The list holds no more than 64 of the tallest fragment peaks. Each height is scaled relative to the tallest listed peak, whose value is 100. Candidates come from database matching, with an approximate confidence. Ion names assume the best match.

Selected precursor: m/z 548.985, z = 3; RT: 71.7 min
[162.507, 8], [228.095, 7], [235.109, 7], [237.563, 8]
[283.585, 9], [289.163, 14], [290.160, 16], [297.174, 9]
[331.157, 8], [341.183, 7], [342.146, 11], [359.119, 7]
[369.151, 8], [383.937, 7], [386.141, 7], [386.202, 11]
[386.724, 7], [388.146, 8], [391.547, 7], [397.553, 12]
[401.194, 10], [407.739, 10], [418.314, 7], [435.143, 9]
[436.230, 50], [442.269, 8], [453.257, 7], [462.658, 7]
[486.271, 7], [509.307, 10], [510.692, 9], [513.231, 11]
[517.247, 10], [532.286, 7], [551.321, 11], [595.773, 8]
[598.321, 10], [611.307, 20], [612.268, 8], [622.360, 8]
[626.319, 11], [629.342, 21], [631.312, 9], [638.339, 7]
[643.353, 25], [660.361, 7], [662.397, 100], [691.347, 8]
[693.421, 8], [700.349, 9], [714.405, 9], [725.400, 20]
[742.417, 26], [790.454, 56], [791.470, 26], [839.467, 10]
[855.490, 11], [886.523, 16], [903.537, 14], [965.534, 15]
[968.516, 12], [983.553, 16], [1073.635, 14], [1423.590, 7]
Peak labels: 289.16 y2 | 436.23 y3 | 662.40 y5 | 790.45 y6 | 903.54 y7 | 1073.64 y9 | 742.42 b8 | 855.49 b9 | 983.55 b10 | 532.29 y4-17 | 886.52 y7-17 | 622.36 y11-18^2 | 611.31 b7-18 | 965.53 b10-18 | 386.20 internal-LGNT
Sequence: VLGNTSGLLQLLFNR
Confidence: probable, 90%
Modified residues: none; Monoisotopic mass: 1643.9359 Da; Backbone bonds with an ion: 6 of 14; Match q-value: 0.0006; Protein match: E3 ubiquitin-protein ligase listerin (LTN1, O94822); Position in protein: 1066-1080; Order taken from the database: V1-S6, G7-L8, N14-R15

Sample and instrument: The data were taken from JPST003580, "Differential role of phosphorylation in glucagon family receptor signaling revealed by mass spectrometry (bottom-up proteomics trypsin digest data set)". The sample originates from Homo sapiens. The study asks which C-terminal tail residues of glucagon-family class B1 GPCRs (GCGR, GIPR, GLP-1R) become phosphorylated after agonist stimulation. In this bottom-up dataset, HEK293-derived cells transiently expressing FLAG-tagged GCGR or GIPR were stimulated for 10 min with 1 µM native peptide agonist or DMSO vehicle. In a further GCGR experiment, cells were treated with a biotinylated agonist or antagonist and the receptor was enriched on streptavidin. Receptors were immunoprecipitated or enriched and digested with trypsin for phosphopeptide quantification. Sample details: strain: FreeStyle 293-F; material: cells; treatment: glucagon (1-29); dose: 1 µM; time: 10 min. The proteins were cleaved with trypsin.